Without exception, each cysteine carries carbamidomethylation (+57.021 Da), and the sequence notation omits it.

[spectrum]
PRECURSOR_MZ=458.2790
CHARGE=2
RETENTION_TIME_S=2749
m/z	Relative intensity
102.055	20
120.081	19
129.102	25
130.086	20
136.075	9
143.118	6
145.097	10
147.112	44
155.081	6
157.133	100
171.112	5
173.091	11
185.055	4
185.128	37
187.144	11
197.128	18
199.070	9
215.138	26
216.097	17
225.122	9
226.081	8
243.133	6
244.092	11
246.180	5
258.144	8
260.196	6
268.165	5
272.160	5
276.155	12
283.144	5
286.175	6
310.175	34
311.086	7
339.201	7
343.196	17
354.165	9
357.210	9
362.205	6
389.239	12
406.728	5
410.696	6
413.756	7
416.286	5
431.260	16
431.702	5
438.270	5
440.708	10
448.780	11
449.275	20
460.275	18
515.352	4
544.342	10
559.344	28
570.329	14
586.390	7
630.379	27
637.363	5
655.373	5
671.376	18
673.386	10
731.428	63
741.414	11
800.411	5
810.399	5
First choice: ALTAVAIEK, probability 0.99
Modifications: none
Chemical formula: C41H74N10O13
Calculated mass: 914.5437 Da
Cleavages seen: 7 of 8
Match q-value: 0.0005
Interpreted peaks:
y1 147.112
y2 276.155
y3 389.239
y4 460.275
y5 559.344
y6 630.379
y7 731.428
b2 185.128
b3 286.175
b4 357.210
y1-H2O 129.102
y1-NH3 130.086
y2-H2O 258.144
y8-H2O 2+ 413.756
b3-H2O 268.165
b4-H2O 339.201
b5-H2O 438.270
a2 157.133
p-H2O 2+ 449.275
int. AV-CO 143.118
int. TA-CO 145.097
int. TA-H2O 155.081
int. AV 171.112
int. TA 173.091
int. LT-CO 187.144
int. LT-H2O 197.128
int. LT 215.138
int. IE-H2O 225.122
int. IE 243.133
int. TAV 272.160
int. TAVA 343.196
immonium E 102.055

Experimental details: Organism: Marchantia polymorpha. Conditions of this sample: run type: fraction series; material: thallus with rhizoids; pooled conditions: Tak-1, Tak-2, Mpfer-1, Mpmri-1; extract: strong cation exchange fractionation; fraction: SCX fraction 5. Digested with trypsin. Acquisition: HCD on Q Exactive Plus.